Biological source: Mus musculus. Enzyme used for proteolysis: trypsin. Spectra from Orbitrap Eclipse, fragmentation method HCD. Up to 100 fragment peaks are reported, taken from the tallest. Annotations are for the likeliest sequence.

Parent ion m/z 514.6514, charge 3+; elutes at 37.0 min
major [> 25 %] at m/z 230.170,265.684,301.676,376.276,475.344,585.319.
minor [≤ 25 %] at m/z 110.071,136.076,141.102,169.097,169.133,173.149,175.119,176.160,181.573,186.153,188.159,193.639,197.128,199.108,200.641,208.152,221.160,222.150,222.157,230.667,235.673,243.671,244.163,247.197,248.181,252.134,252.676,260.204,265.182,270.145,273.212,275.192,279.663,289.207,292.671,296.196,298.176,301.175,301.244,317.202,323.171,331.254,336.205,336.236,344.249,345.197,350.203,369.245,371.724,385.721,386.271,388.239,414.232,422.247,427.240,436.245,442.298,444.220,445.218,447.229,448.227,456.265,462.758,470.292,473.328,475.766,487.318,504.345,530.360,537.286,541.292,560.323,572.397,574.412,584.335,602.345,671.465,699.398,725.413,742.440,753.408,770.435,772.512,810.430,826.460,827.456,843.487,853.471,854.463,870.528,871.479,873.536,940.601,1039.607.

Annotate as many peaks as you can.
y1 +K[TMT6plex] = 376.276, y2 +V = 475.344, y3 +V = 574.412, y4 +P = 671.465, y4 2+ = 336.236, y5 +T = 772.512, y7 +PA = 940.601, b1 +[TMT6plex]-R = 386.271, b1 2+ = 193.639, b2 +T = 487.318, b2 2+ = 244.163, b3 +D = 602.345, b3 2+ = 301.676, b4 +P = 699.398, b4 2+ = 350.203, b5 +A = 770.435, b5 2+ = 385.721, b6 +T = 871.479, b6 2+ = 436.245, b2-NH3 = 470.292, b3-H2O = 584.335, b3-NH3 = 585.319, b3-H2O 2+ = 292.671, b5-NH3 = 753.408, b6-H2O = 853.471, b6-NH3 = 854.463, b6-H2O 2+ = 427.240, b7-H2O 2+ = 475.766, a5 = 742.440, a6 = 843.487, int. PA-CO = 141.102, int. PA = 169.097, int. PV-CO = 169.133, int. PV = 197.128, int. TP = 199.108, int. PAT-H2O = 252.134, int. PAT = 270.145, int. PVV = 296.196, int. TPV = 298.176, tag ion = 230.170

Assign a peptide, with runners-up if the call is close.
[TMT6plex]-RTDPATPVVK[TMT6plex]
P(correct): 99%